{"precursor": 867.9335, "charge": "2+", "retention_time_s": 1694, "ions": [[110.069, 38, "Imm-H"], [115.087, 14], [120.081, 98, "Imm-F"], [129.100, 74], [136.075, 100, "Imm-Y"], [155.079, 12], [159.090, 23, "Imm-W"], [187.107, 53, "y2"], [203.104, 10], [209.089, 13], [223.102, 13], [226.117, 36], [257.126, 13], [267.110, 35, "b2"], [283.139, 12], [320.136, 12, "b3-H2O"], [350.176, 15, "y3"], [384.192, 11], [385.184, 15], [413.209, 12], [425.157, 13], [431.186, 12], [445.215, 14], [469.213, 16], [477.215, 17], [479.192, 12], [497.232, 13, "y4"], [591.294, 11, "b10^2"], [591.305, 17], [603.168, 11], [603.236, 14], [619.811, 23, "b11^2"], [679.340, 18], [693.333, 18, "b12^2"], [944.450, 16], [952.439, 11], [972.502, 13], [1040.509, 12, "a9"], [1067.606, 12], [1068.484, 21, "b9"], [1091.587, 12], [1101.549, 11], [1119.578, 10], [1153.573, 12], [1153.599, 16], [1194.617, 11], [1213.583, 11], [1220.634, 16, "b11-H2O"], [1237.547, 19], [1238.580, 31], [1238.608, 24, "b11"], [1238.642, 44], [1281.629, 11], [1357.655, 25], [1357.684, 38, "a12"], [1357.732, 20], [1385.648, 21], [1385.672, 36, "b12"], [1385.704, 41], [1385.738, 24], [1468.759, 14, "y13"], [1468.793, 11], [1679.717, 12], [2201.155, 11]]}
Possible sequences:
- HEATLRCWALGFYPA: 90%
Formula: C81H115N21O20S; Mass error: +10.2 ppm; Matched intensity: 43%; Order not shown by the fragments: H1-E2, A3-A9, P14-A15

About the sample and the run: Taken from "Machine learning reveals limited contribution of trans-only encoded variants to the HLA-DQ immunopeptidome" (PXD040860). The material is from Homo sapiens. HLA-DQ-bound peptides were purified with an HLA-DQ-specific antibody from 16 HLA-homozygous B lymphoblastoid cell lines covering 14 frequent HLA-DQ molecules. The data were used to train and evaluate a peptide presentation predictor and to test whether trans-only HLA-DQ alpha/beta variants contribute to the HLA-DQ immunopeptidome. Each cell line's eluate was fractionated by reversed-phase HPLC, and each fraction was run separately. Sample conditions: run type: fraction series; strain: IHW09004; material: HLA-homozygous B lymphoblastoid cells; medium: RPMI with 15% fetal bovine serum and sodium pyruvate; extract: HLA-DQ-bound peptides (SPVL3 antibody affinity eluate); fraction: RP-HPLC fraction 26. Prep note: protease digestion skipped. Instrument | TripleTOF 5600.